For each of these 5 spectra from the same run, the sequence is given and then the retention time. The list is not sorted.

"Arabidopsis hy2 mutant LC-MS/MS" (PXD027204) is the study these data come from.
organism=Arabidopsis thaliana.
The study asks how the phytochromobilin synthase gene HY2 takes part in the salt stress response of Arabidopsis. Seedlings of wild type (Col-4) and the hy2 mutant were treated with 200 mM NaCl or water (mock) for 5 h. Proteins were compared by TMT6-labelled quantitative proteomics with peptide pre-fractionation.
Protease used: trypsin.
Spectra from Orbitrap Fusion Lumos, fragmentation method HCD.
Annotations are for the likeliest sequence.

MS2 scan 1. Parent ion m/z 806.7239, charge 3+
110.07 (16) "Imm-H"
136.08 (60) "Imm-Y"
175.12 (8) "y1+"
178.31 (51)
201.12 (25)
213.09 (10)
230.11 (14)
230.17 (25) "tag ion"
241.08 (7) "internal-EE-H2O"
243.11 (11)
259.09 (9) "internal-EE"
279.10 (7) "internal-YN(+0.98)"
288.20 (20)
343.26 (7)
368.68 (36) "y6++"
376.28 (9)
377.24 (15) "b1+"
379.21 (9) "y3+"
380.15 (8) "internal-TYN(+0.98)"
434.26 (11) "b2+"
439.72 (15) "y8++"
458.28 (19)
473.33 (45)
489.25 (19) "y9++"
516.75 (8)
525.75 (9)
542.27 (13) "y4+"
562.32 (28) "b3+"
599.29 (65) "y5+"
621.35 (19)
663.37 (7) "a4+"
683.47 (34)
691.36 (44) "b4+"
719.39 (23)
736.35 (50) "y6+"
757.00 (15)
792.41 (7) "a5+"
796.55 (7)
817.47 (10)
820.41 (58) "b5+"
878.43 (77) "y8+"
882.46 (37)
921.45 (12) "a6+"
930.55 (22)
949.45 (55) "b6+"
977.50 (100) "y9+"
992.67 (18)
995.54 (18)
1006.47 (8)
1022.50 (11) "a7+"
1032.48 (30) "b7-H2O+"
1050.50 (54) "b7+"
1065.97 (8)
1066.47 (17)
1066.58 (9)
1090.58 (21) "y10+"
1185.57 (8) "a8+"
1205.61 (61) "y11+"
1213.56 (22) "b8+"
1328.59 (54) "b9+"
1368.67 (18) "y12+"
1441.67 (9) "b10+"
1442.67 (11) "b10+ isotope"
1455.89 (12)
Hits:
1) (+229.16)-FGQEEETYN(+0.98)IVAAHGYFGR (almost certain)
Retention time: 84.7 min

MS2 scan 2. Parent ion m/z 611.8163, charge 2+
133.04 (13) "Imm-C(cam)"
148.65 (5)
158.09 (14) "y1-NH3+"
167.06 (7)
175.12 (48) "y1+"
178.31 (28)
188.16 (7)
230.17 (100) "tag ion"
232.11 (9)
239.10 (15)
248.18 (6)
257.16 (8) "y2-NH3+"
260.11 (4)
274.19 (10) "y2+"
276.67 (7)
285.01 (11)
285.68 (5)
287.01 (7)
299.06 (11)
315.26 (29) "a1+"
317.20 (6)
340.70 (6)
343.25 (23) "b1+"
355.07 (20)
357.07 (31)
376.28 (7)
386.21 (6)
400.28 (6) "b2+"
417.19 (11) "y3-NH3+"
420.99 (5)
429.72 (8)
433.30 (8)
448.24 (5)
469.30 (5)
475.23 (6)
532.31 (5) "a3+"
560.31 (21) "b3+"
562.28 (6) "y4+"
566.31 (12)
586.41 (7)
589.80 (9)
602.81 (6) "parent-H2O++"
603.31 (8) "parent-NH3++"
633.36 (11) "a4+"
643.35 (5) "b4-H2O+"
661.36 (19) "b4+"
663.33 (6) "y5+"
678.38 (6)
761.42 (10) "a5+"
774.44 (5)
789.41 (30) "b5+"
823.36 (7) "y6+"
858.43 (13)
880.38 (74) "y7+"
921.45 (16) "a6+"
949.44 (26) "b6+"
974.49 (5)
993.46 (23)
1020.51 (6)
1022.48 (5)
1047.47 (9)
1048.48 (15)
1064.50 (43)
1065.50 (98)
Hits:
1) (+229.16)-IGC(+57.02)TQC(+57.02)VR (almost certain)
Retention time: 22.7 min

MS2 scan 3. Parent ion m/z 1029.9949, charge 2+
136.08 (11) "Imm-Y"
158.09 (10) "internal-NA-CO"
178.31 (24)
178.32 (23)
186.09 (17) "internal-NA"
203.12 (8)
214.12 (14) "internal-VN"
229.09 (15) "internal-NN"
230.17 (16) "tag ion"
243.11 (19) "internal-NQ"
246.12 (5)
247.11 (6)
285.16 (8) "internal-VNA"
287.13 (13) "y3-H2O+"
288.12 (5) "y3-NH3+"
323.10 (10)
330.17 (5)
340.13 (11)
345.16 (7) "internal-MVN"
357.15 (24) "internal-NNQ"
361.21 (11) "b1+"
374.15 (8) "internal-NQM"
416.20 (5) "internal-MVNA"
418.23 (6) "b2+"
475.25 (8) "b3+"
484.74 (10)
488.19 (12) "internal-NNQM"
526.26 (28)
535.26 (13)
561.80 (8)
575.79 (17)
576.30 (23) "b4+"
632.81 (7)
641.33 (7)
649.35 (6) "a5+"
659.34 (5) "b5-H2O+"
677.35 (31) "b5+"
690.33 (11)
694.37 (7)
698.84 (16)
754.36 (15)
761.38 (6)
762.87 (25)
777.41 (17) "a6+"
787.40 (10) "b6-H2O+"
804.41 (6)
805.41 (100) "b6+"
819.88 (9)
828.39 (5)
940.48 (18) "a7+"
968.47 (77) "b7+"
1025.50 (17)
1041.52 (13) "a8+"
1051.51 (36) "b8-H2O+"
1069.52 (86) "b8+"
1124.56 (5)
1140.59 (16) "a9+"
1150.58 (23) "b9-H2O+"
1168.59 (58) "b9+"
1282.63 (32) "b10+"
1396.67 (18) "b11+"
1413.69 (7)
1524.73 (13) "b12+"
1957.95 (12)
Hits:
1) (+229.16)-MGGTTQYTVNNQMVNAT (almost certain)
Retention time: 61.6 min

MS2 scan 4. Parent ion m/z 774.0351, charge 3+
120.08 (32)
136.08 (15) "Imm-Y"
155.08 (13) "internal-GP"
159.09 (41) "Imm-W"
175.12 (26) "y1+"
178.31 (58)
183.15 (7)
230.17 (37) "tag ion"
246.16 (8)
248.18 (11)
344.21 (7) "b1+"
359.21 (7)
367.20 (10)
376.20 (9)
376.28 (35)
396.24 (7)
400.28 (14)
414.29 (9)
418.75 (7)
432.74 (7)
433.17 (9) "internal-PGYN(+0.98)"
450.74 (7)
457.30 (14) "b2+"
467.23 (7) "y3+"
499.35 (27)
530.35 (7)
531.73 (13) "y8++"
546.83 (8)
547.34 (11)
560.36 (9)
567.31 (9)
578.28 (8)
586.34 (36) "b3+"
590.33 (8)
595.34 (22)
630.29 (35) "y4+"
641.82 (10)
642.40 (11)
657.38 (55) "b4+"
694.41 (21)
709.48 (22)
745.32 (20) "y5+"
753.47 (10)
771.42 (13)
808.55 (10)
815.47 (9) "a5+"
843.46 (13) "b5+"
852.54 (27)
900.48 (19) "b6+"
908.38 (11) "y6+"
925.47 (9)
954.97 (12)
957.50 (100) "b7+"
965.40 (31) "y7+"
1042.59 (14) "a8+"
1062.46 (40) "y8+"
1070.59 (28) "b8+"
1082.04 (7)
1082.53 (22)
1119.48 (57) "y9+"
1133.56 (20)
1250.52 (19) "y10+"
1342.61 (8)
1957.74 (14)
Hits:
1) (+229.16)-NLEAWGGLMGPGYN(+0.98)YYER (almost certain)
Retention time: 97.3 min

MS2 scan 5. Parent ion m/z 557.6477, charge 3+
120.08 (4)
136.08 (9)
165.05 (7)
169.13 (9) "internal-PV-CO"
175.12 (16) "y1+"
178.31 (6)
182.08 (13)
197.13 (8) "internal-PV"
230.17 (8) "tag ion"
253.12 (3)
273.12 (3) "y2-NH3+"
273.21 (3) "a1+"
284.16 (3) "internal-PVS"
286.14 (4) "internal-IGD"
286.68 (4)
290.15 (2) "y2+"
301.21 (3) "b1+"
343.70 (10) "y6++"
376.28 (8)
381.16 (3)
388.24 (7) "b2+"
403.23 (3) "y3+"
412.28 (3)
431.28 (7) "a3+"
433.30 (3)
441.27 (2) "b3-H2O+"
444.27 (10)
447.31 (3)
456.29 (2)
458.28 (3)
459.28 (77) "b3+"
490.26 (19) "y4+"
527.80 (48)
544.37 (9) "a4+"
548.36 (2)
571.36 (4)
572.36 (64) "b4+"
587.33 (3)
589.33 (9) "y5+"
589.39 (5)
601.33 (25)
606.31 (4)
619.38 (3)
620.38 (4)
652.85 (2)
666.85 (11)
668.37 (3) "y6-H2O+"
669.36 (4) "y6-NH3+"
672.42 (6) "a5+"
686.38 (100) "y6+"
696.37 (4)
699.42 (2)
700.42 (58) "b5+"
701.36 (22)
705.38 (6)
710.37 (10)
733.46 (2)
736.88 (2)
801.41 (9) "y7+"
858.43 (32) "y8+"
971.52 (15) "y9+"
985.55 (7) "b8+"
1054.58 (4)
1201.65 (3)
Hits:
1) (+229.16)-ASAIQIGDPVSIDR (almost certain)
Retention time: 68.2 min